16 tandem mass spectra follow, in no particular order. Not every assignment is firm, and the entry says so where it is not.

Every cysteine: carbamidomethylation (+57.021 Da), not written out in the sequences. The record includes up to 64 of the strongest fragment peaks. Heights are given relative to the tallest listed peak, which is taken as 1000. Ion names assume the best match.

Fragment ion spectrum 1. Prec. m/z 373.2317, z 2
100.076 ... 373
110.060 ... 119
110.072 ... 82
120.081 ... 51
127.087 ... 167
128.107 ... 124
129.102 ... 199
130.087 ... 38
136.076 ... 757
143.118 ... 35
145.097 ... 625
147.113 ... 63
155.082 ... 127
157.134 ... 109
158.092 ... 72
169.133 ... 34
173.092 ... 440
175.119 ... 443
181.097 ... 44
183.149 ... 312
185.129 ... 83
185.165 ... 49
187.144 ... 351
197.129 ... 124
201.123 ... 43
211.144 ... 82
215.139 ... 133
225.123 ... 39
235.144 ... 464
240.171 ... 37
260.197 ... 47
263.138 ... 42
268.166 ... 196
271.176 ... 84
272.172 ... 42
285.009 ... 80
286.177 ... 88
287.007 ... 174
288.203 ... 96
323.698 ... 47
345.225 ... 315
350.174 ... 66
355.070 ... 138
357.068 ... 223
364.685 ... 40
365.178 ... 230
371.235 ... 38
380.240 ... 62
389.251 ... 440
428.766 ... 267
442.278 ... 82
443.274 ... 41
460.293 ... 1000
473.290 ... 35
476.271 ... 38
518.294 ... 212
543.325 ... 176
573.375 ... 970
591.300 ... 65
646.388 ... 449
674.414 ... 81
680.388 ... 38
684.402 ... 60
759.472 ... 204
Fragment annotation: 175.119 (y1 +R), 288.203 (y2 +L), 389.251 (y3 +T), 460.293 (y4 +A), 573.375 (y5 +L), 674.414 (y6 +T), 173.092 (b2 +AT), 286.177 (b3 +L), 158.092 (y1-NH3), 271.176 (y2-NH3), 371.235 (y3-H2O), 442.278 (y4-H2O), 155.082 (b2-H2O), 268.166 (b3-H2O), 145.097 (a2), 157.134 (internal LA-CO), 185.129 (internal LA), 187.144 (internal TL-CO), 197.129 (internal TL-H2O), 215.139 (internal TL)
Ranking:
#1 ATLATLR, 0.98
Mods: none; Bonds covered: 6 of 6; Protein match: Transcriptional regulator (C7S16_3135, A0AAW9CS54); Protein positions: 100-106; Residues the ladder does not order: none

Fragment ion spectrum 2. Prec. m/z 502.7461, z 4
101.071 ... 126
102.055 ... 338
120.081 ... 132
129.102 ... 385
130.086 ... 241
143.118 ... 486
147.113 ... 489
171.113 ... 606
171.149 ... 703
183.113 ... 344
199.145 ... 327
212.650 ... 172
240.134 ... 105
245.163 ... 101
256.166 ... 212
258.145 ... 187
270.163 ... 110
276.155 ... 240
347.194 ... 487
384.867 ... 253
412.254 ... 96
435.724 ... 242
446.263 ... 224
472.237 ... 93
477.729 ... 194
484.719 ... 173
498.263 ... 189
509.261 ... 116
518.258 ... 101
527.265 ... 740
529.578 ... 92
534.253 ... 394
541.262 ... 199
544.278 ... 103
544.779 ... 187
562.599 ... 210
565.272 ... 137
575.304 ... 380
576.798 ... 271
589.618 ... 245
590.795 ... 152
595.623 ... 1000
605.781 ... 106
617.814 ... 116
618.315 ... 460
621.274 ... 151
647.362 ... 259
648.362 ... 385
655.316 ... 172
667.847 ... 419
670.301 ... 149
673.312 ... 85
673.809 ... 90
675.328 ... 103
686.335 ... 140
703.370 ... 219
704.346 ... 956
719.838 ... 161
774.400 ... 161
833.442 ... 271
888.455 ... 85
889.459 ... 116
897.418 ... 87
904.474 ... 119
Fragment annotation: no ion series assigned
Ranking: not identified

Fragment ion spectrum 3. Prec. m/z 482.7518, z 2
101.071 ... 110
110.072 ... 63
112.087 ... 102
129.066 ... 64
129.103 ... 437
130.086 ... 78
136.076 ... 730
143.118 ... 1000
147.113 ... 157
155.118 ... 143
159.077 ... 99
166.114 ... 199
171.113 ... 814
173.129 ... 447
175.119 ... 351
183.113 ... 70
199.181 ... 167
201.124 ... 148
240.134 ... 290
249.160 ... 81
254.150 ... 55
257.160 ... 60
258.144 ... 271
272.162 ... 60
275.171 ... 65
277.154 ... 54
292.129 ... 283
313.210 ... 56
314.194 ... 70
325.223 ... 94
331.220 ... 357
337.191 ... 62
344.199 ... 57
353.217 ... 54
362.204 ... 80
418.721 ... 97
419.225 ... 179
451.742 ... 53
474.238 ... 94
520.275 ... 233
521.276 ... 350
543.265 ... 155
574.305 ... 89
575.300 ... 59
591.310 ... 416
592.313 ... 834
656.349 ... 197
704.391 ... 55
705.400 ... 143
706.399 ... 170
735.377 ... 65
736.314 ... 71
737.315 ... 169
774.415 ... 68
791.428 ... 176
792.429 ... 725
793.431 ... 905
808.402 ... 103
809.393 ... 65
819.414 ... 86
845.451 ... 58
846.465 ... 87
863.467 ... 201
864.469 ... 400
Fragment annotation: 175.119 (y1 +R), 331.220 (y2 +R), 337.191 (y5++ +LND), 418.721 (y6++ +Y), 129.066 (b2 +GA), 292.129 (b3 +Y), 313.210 (y2-H2O), 314.194 (y2-NH3), 543.265 (y4-NH3), 656.349 (y5-NH3), 819.414 (y6-NH3), 101.071 (a2), 474.238 (prec-NH3++), 112.087 (Imm-R-NH3), 136.076 (Imm-Y)
Ranking:
#1 GAYLNDRR, 0.55

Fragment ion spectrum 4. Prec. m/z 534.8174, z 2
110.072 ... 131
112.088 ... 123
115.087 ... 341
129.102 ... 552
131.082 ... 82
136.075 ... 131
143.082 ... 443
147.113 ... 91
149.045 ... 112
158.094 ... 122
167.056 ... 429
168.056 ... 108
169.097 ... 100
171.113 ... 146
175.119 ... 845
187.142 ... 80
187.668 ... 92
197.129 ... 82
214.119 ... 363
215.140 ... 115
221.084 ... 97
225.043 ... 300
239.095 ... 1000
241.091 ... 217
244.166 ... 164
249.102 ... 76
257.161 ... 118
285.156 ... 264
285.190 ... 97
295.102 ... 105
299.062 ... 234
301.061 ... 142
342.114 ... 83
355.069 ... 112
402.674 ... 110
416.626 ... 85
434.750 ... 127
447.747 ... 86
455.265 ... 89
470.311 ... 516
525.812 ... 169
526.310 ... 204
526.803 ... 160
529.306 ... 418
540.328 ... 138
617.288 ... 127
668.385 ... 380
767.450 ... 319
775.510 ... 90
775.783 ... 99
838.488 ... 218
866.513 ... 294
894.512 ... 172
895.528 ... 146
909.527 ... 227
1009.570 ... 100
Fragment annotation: 175.119 (y1 +R), 529.306 (y5), 143.082 (b2 +AA), 214.119 (b3 +A), 285.156 (b4 +A), 540.328 (b6 +VR), 894.512 (b10), 158.094 (y1-NH3), 668.385 (y6-NH3), 767.450 (y7-NH3), 838.488 (y8-NH3), 909.527 (y9-NH3), 455.265 (y9-NH3++), 115.087 (a2), 257.161 (a4), 525.812 (prec-H2O++), 526.310 (prec-NH3++), 171.113 (internal AV), 197.129 (internal PV), 112.088 (Imm-R-NH3)
Ranking:
#1 AAAAVRPVSAR, 0.80

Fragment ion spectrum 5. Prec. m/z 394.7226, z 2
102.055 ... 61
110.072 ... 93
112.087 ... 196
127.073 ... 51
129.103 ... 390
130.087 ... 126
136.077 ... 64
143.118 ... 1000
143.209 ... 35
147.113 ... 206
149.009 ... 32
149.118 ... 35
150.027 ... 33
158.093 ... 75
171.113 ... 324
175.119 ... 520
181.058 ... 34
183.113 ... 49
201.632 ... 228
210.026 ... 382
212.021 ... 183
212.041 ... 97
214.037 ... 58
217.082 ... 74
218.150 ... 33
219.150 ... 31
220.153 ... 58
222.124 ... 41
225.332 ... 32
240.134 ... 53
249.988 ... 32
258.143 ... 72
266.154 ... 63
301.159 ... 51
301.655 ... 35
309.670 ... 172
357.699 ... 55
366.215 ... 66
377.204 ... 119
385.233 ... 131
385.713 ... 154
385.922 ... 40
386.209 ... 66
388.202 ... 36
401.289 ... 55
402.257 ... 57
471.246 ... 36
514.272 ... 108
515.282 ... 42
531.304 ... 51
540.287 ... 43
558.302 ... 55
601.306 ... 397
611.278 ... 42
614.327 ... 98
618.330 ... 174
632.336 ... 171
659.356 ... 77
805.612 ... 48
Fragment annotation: 175.119 (y1 +R), 402.257 (y3 +AR), 531.304 (y4 +E), 266.154 (y4++), 618.330 (y5 +S), 309.670 (y5++), 366.215 (y6++ +L), 171.113 (b2 +GL), 258.143 (b3 +S), 614.327 (b6 +EAR), 158.093 (y1-NH3), 385.233 (y3-NH3), 514.272 (y4-NH3), 601.306 (y5-NH3), 301.159 (y5-NH3++), 357.699 (y6-NH3++), 240.134 (b3-H2O), 143.118 (a2), 385.713 (prec-H2O++), 386.209 (prec-NH3++), 217.082 (internal SE), 102.055 (Imm-E), 112.087 (Imm-R-NH3)
Ranking:
#1 GLSEARR, 0.70

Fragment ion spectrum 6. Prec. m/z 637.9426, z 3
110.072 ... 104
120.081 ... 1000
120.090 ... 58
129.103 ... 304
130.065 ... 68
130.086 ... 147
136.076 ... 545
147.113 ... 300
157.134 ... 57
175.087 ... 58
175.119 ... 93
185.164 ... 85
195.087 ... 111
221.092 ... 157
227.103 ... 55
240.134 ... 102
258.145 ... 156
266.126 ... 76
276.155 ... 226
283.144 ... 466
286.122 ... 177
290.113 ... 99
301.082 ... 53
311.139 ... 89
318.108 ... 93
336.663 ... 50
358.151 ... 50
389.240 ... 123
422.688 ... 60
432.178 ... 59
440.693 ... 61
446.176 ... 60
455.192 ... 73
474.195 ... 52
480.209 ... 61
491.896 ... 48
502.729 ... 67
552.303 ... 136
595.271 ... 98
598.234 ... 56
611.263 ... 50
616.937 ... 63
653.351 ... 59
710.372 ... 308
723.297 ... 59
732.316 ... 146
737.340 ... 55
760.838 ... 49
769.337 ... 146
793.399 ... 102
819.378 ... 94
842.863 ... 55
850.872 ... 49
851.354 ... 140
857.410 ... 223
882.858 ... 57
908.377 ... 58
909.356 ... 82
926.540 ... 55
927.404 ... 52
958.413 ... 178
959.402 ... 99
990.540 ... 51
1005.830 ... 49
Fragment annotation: no ion series assigned
Ranking: no peptide assigned

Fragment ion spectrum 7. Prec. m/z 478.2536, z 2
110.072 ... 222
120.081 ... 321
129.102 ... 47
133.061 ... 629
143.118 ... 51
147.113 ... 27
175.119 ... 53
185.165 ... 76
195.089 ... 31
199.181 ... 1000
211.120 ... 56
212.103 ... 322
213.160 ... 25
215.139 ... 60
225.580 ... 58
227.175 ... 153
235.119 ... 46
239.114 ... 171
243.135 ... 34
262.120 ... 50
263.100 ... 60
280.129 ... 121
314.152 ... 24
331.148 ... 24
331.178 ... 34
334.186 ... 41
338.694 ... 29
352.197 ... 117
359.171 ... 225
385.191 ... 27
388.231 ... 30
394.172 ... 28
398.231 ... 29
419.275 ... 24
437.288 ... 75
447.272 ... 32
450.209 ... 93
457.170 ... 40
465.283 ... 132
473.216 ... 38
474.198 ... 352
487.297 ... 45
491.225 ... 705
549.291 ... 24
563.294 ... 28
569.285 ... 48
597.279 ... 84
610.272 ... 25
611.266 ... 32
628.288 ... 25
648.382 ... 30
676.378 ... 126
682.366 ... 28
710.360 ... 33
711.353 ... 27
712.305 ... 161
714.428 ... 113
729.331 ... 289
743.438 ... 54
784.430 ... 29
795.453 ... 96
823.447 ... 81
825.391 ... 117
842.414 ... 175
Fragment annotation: no ion series assigned
Ranking: no reliable match

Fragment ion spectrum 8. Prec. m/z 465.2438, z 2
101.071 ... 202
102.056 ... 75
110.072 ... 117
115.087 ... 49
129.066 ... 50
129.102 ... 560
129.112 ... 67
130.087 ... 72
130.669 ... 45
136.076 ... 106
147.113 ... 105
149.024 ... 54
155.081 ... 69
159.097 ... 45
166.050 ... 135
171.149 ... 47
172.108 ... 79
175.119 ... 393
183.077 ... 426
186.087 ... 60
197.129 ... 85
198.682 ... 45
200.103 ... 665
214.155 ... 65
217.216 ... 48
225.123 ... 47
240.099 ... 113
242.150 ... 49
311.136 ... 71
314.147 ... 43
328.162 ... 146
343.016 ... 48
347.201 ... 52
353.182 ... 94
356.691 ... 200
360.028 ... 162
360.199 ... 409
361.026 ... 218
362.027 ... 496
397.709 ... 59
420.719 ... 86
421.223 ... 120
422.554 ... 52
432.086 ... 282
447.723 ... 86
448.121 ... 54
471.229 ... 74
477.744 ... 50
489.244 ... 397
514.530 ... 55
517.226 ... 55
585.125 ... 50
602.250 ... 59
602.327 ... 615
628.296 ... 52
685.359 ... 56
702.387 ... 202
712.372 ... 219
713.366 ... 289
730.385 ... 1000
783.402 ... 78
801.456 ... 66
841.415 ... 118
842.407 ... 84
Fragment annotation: 175.119 (y1 +R), 360.199 (y3 +GQ), 489.244 (y4 +E), 602.327 (y5 +L), 730.385 (y6 +Q), 200.103 (b2 +AQ), 328.162 (b3 +Q), 471.229 (y4-H2O), 712.372 (y6-H2O), 356.691 (y6-H2O++), 841.415 (y7-NH3), 420.719 (y7-H2O++), 183.077 (b2-NH3), 311.136 (b3-NH3), 172.108 (a2), 186.087 (internal GQ), 214.155 (internal QL-CO), 242.150 (internal QL), 101.071 (Imm-Q), 102.056 (Imm-E), 129.112 (Imm-R)
Ranking:
#1 AQQLEGQR, 0.90
Mods: none; Bonds covered: 5 of 7; Protein match: site-specific DNA-methyltransferase (adenine-specific) (BTH_I2743, Q2SUZ2); Protein positions: 495-502; Residues the ladder does not order: A1-Q2, G6-Q7

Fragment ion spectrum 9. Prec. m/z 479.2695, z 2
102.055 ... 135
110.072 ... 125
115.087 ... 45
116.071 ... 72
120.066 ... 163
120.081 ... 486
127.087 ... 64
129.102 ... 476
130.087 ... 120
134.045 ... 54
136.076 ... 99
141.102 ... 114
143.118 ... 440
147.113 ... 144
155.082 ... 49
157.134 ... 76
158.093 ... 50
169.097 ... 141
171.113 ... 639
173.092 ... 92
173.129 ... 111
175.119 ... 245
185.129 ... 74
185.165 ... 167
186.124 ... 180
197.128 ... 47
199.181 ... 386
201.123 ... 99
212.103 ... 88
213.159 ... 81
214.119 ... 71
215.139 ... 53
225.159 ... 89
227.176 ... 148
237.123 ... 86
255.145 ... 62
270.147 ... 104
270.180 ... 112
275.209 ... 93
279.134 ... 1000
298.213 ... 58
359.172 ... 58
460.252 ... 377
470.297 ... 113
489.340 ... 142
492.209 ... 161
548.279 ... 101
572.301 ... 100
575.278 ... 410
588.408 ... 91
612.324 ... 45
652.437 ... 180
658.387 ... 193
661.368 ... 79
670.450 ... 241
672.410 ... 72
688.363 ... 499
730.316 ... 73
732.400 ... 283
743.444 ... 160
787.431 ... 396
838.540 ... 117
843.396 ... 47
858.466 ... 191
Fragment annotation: 175.119 (y1 +R), 460.252 (y4 +GVE), 575.278 (y5 +D), 688.363 (y6 +L), 787.431 (y7 +V), 858.466 (y8 +A), 171.113 (b2 +VA), 270.180 (b3 +V), 158.093 (y1-NH3), 279.134 (y5-H2O++), 143.118 (a2), 102.055 (Imm-E)
Ranking:
#1 VAVLDGVER, 0.85
Mods: none; Bonds covered: 6 of 8; Protein match: Phosphinothricin acetyltransferase YwnH (C7S16_1011, A0AAW9D4V0); Protein positions: 148-156; Residues the ladder does not order: G6-E8

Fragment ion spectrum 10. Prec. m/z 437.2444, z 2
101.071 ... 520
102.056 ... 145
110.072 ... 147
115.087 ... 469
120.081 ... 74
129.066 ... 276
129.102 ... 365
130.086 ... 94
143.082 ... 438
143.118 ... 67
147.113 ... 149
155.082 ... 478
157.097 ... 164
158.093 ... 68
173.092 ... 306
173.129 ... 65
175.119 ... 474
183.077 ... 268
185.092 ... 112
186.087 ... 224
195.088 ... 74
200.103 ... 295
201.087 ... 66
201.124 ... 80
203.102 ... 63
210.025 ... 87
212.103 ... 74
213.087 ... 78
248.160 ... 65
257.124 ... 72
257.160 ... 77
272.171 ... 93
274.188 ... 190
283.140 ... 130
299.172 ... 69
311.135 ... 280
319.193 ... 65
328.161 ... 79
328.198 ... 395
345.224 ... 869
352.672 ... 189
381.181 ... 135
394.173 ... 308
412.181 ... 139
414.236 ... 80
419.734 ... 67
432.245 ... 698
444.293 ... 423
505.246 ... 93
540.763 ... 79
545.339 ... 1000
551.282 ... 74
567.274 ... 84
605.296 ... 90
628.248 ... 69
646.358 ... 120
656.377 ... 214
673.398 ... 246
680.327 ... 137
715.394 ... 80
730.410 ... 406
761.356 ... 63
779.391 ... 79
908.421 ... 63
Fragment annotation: 175.119 (y1 +R), 274.188 (y2 +V), 345.224 (y3 +A), 444.293 (y4 +V), 545.339 (y5 +T), 673.398 (y6 +Q), 201.087 (b2 +EA), 158.093 (y1-NH3), 257.160 (y2-NH3), 328.198 (y3-NH3), 656.377 (y6-NH3), 183.077 (b2-H2O), 311.135 (b3-H2O), 412.181 (b4-H2O), 102.056 (a1), 173.092 (a2), 101.071 (Imm-Q)
Ranking:
#1 EAQTVAVR, 0.98
Mods: none; Bonds covered: 6 of 7; Protein match: Threonine--tRNA ligase (thrS, Q2SVD8); Protein positions: 601-608; Residues the ladder does not order: E1-A2

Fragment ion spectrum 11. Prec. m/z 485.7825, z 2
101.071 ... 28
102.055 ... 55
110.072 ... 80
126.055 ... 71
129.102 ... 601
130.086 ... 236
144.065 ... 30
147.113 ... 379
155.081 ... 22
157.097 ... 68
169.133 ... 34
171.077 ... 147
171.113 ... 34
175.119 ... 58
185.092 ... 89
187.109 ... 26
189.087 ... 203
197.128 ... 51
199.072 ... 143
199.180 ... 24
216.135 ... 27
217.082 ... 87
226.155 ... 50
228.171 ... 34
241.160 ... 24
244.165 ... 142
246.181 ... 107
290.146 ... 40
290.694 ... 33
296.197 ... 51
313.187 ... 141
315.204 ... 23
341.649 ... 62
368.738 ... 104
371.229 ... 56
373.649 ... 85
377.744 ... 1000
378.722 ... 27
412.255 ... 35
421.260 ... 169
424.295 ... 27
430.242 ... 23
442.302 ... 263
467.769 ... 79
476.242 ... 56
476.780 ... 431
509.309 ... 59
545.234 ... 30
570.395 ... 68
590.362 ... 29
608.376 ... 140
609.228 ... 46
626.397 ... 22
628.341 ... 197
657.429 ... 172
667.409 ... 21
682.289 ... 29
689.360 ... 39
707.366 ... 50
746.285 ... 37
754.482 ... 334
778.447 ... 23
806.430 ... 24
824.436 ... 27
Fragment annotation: 147.113 (y1 +K), 246.181 (y2 +V), 442.302 (y4 +PV), 570.395 (y5 +K), 657.429 (y6 +S), 754.482 (y7 +P), 377.744 (y7++), 421.260 (y8++ +S), 217.082 (b2 +ES), 129.102 (y1-H2O), 130.086 (y1-NH3), 228.171 (y2-H2O), 368.738 (y7-H2O++), 412.255 (y8-H2O++), 199.072 (b2-H2O), 707.366 (b7-H2O), 102.055 (a1), 189.087 (a2), 476.780 (prec-H2O++), 157.097 (internal SP-CO), 169.133 (internal PV-CO), 185.092 (internal SP), 197.128 (internal PV), 216.135 (internal SK), 226.155 (internal KP), 296.197 (internal PVV), 313.187 (internal PSK), 509.309 (internal PSKPV), 608.376 (internal PSKPVV)
Ranking:
#1 ESPSKPVVK, 0.99
Mods: none; Bonds covered: 7 of 8; Protein match: DNA-directed RNA polymerase subunit beta (rpoB, Q2SU19); Protein positions: 112-120; Residues the ladder does not order: P6-V7

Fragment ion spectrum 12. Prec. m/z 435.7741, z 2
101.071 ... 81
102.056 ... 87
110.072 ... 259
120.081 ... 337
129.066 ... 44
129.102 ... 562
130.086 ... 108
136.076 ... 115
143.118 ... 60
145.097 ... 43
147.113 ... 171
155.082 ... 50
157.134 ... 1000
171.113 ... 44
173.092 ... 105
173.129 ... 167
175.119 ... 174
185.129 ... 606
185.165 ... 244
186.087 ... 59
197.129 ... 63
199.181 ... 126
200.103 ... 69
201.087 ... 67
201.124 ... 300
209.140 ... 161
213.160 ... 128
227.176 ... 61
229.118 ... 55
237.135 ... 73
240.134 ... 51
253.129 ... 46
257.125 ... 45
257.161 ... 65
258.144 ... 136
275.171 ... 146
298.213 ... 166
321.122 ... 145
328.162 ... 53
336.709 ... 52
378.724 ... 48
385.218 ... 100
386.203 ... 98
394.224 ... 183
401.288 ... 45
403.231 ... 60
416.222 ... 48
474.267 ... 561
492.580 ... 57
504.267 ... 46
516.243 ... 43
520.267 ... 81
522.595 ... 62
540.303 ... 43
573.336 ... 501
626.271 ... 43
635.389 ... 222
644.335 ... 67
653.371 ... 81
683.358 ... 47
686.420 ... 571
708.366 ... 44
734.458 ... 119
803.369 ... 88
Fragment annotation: 147.113 (y1 +K), 275.171 (y2 +Q), 403.231 (y3 +Q), 474.267 (y4 +A), 573.336 (y5 +V), 686.420 (y6 +L), 185.129 (b2 +AL), 298.213 (b3 +L), 129.102 (y1-H2O), 130.086 (y1-NH3), 257.161 (y2-H2O), 258.144 (y2-NH3), 385.218 (y3-H2O), 386.203 (y3-NH3), 157.134 (a2), 143.118 (internal VA-CO), 171.113 (internal VA), 185.165 (internal LV-CO), 199.181 (internal LL-CO), 200.103 (internal AQ), 213.160 (internal LV), 227.176 (internal LL), 257.125 (internal QQ), 328.162 (internal AQQ), 101.071 (Imm-Q)
Ranking:
#1 ALLVAQQK, 0.98
Mods: none; Bonds covered: 6 of 7; Protein match: 3-methylmercaptopropionyl-CoA dehydrogenase (C7S16_1610, A0AAW9D5R0); Protein positions: 539-546; Residues the ladder does not order: A1-L2

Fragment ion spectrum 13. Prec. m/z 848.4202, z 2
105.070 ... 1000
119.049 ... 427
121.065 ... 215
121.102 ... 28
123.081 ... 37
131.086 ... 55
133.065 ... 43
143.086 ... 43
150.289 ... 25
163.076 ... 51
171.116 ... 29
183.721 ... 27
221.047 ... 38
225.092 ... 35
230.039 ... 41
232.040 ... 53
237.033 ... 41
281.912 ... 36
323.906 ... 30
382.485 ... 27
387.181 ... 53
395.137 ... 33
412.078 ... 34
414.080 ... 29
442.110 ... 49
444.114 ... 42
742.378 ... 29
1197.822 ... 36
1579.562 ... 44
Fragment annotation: no ion series assigned
Ranking: unidentified

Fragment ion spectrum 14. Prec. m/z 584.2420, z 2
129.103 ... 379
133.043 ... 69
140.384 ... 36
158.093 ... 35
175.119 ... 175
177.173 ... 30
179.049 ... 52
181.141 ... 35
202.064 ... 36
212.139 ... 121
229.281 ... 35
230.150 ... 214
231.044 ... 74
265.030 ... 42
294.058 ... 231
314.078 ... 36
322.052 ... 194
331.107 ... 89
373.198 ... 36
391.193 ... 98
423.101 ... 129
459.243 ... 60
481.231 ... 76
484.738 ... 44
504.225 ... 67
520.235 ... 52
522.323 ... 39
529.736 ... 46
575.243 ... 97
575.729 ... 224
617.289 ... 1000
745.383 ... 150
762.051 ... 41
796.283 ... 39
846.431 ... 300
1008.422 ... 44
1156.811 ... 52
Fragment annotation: no ion series assigned
Ranking: none found

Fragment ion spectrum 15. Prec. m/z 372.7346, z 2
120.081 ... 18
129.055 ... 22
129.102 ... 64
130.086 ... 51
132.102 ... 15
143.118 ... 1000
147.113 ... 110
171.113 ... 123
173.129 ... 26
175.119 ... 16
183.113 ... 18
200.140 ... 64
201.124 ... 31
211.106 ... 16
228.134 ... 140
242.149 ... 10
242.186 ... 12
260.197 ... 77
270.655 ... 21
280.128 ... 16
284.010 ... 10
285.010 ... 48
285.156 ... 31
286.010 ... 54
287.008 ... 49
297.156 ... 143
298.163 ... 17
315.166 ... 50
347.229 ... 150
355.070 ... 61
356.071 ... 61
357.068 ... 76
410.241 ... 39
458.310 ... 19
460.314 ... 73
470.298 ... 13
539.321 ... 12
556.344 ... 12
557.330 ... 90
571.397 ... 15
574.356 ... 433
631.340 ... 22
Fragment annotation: 147.113 (y1 +K), 260.197 (y2 +I), 347.229 (y3 +S), 460.314 (y4 +L), 574.356 (y5 +N), 171.113 (b2 +GI), 285.156 (b3 +N), 129.102 (y1-H2O), 130.086 (y1-NH3), 242.186 (y2-H2O), 556.344 (y5-H2O), 557.330 (y5-NH3), 143.118 (a2), 173.129 (internal LS-CO), 183.113 (internal LS-H2O), 200.140 (internal IN-CO), 201.124 (internal LS), 228.134 (internal IN), 297.156 (internal NLS-H2O), 315.166 (internal NLS)
Ranking:
#1 GINLSIK, 0.85
Mods: none; Bonds covered: 5 of 6; Residues the ladder does not order: G1-I2

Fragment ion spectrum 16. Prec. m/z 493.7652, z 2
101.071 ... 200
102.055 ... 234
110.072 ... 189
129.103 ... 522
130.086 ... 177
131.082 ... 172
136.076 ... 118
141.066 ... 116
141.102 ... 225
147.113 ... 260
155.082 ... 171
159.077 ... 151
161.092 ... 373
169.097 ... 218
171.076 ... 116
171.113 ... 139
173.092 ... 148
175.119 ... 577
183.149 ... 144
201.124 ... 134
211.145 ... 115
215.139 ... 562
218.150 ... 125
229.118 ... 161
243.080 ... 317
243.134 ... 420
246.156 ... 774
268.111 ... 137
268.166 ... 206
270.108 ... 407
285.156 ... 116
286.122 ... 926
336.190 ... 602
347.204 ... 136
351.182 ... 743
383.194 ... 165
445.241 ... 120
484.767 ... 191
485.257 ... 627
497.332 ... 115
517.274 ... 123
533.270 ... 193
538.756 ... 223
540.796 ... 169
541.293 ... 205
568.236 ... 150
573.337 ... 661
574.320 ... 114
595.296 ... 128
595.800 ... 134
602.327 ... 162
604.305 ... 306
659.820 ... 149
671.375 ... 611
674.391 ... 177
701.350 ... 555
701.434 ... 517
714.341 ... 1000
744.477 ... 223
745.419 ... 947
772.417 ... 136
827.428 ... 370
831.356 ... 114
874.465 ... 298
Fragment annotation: 175.119 (y1 +R), 246.156 (y2 +A), 347.204 (y3 +T), 533.270 (y5 +AD), 604.305 (y6 +A), 351.182 (y7++ +P), 173.092 (b2 +AT), 155.082 (b2-H2O), 268.166 (b3-H2O), 485.257 (prec-NH3++)
Ranking:
#1 ATLPAADTAR, 0.90
Mods: none; Bonds covered: 7 of 9; Protein match: D-alanine--poly(Phosphoribitol) ligase, subunit 1 (dltA, A0AAW9CVL2); Protein positions: 2442-2451; Residues the ladder does not order: A1-T2, A6-D7

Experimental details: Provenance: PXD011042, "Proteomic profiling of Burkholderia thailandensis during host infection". The study covers Homo sapiens and Burkholderia thailandensis. Proteins were digested with trypsin. Mass spectrometer used: Q Exactive.